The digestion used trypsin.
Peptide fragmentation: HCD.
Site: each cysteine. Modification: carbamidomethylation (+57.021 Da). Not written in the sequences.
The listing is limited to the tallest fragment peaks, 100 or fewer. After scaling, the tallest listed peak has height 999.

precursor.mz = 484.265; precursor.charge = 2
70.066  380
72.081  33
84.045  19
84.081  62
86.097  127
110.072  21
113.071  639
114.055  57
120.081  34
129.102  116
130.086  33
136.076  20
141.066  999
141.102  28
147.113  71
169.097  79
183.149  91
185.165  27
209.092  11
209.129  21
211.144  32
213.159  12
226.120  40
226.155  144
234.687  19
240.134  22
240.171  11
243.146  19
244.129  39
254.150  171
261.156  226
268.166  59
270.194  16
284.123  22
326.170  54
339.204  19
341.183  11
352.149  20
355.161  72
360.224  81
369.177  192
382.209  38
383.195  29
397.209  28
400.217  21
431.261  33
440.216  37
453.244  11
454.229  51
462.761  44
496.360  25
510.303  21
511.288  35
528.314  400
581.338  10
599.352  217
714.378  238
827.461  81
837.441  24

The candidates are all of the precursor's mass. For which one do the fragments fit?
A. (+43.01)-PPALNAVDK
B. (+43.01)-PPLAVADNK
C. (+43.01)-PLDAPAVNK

Answer: C
Matched b and y ion counts: 3 for A, 4 for B and 12 for C.

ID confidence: secure
Ions assigned:
mz,ion
141.066,b1
113.071,a1
528.314,y5
70.066,imm P
714.378,y7
261.156,y2
599.352,y6
369.177,b3
254.150,b2
226.155,a2
86.097,imm L/I
129.102,y1-H2O
360.224,y3
827.461,y8
169.097,int(AP)
355.161,int(DAPA)
147.113,y1
84.081,imm K-NH3
268.166,int(PAV)
244.129,y2-NH3
382.209,int(PAVN)
440.216,b4
511.288,y5-NH3
431.261,y4
130.086,y1-NH3
72.081,imm V
397.209,int(LDAP)
141.102,int(AP-CO)
284.123,int(DAP)
240.134,int(APA)
243.146,y2-H2O
339.204,int(APAV)
341.183,a3